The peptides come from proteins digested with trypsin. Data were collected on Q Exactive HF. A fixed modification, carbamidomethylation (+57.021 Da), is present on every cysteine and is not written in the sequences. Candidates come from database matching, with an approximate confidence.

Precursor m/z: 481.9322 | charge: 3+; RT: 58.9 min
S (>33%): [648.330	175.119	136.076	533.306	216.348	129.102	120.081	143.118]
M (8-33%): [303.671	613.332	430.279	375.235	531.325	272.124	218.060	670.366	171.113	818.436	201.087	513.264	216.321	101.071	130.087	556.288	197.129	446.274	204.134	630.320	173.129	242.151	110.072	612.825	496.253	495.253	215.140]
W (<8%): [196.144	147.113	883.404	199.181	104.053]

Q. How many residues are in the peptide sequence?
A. Residue count: 14.

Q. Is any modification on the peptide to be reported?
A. No.

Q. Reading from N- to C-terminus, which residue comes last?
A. R, that is, arginine.

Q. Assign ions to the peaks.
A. a1 at 101.071 | y1 at 175.119 | b2 at 242.151 | internal-AEA at 272.124 | y3 at 375.235 | y4 at 446.274 | b5-H2O at 495.253 | b5 at 513.264 | y5 at 533.306 | y6-H2O at 630.320 | y6 at 648.330 | y8 at 818.436

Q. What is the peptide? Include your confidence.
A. QIAEAIGIDSATVR
Conf.: very high, 99%

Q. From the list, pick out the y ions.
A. y1, y3, y4, y5, y6 and y8.

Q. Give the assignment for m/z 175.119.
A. Ion: y1. m/z: 175.119. Corresponds to the last residue (R), charge 1+.

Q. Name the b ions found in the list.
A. b2 and b5.